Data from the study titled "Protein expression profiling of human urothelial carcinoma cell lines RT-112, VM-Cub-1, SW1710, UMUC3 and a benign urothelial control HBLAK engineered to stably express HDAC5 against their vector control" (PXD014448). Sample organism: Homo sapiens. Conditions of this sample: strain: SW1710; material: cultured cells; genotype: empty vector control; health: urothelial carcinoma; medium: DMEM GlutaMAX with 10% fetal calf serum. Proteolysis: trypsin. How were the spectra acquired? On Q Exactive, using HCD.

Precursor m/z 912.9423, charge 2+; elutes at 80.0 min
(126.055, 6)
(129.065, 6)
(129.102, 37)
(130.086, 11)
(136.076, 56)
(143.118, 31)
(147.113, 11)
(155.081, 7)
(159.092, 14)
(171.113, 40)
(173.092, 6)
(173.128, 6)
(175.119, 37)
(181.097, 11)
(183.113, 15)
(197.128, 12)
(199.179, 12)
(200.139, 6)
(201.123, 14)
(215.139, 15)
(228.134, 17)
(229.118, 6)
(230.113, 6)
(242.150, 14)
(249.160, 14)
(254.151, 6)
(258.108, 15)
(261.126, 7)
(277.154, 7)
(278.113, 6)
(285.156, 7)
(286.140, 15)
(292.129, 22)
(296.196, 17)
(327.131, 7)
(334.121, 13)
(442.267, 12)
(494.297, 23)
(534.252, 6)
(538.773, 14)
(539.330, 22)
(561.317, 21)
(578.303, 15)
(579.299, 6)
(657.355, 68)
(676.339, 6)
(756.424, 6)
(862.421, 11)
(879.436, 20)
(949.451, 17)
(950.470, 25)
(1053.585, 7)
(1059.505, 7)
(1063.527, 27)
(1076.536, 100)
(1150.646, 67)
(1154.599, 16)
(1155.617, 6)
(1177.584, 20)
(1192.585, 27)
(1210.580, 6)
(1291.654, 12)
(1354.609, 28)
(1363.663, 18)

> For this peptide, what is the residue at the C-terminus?
R = arginine.

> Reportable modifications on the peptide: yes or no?
Nope.

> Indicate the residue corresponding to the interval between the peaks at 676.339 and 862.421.
Subtraction gives 186.082, which matches the residue mass of tryptophan (W) (186.079).

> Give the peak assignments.
mz,ion
143.118,a2
159.092,imm. W
171.113,b2
175.119,y1
242.150,b3
561.317,y4
676.339,y5
862.421,y6
949.451,y7
1210.580,y9
1354.609,y11

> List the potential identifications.
AVATQGSFNSWDWVTR (99%)

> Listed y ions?
y1, y4, y5, y6, y7, y9 and y11.

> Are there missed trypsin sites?
The peptide contains none.

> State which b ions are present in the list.
b2 and b3.